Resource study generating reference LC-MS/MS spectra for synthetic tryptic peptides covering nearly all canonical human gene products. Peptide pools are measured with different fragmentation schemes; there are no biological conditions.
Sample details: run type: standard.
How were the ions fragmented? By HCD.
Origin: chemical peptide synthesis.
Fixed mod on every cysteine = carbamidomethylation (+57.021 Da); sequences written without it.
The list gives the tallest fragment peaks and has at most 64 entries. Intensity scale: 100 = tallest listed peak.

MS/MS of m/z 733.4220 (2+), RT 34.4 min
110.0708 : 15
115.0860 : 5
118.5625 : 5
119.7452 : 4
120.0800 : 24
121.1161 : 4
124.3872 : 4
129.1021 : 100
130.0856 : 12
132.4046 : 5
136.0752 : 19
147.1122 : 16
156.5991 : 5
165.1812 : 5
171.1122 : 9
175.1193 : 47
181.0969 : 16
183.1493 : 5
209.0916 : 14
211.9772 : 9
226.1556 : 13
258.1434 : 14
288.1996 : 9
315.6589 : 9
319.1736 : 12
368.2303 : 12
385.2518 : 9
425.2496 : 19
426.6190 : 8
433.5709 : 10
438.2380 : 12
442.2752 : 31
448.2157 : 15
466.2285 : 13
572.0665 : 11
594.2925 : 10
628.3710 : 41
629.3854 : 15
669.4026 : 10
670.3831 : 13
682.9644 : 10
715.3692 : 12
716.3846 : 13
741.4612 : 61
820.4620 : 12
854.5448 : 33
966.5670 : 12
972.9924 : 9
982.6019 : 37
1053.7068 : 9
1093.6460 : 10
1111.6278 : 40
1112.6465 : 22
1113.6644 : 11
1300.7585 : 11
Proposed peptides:
- EPKEQIISVGPIR (99%)
Modified residues: none | Molecular formula: C65H112N18O20 | Calculated monoisotopic mass: 1464.8300 Da | Error: -0.4 ppm | Intensity explained: 47% | Cleavages seen: 9 of 12 | Observed mass: 1464.829 Da
Peak labels:
- 741.4612: y7
- 175.1193: y1
- 628.3710: y6
- 1111.6278: y10
- 982.6019: y9
- 854.5448: y8
- 442.2752: y4
- 425.2496: y4-NH3
- 258.1434: internal KE
- 209.0916: b2-H2O
- 226.1556: internal PK
- 466.2285: b4-H2O
- 368.2303: y3-NH3
- 820.4620: b7-H2O
- 1093.6460: y10-H2O
- 594.2925: b5-H2O
- 385.2518: y3
- 288.1996: y2